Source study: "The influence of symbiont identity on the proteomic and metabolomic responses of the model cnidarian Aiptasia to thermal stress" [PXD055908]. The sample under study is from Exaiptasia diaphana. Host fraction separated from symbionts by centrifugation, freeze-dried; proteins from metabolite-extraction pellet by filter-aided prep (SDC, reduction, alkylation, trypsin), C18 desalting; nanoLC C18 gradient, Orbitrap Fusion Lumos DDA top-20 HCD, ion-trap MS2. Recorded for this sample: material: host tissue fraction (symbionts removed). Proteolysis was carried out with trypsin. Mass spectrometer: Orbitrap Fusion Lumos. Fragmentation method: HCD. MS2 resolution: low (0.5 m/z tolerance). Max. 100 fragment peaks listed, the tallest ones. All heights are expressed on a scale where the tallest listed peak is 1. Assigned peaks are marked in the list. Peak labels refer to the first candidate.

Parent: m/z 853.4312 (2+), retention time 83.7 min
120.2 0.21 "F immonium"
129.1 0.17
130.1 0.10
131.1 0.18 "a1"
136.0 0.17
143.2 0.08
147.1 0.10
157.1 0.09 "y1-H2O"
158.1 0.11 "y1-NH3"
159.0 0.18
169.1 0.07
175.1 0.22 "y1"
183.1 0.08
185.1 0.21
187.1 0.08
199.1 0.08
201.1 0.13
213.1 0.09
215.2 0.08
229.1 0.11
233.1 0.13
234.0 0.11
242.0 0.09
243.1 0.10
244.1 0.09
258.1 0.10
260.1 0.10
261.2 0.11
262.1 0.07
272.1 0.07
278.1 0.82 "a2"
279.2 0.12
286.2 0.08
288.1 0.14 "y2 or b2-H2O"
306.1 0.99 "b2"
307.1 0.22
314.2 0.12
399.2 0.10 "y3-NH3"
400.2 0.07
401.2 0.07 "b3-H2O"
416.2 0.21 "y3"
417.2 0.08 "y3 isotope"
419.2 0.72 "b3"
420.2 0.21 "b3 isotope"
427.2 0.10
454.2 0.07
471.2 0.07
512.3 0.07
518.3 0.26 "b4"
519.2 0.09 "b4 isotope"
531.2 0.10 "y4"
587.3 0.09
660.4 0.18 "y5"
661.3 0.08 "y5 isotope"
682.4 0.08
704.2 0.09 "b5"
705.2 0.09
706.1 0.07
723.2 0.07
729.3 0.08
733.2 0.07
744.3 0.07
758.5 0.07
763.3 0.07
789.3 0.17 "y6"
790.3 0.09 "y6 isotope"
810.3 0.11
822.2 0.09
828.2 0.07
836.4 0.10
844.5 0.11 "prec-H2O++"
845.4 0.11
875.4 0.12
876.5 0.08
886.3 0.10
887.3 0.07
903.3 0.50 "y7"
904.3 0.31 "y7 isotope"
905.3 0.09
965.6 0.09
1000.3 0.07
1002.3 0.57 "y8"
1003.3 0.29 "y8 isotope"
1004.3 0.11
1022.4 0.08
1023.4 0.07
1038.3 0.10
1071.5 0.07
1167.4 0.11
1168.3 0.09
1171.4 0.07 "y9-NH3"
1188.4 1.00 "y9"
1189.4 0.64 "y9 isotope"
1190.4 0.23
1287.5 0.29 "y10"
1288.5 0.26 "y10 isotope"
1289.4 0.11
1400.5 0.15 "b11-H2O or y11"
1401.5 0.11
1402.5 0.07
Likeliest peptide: [Carbamidomethyl]-TFLVWVNEEDQLR (moderate)
Neutral mass: 1704.848 Da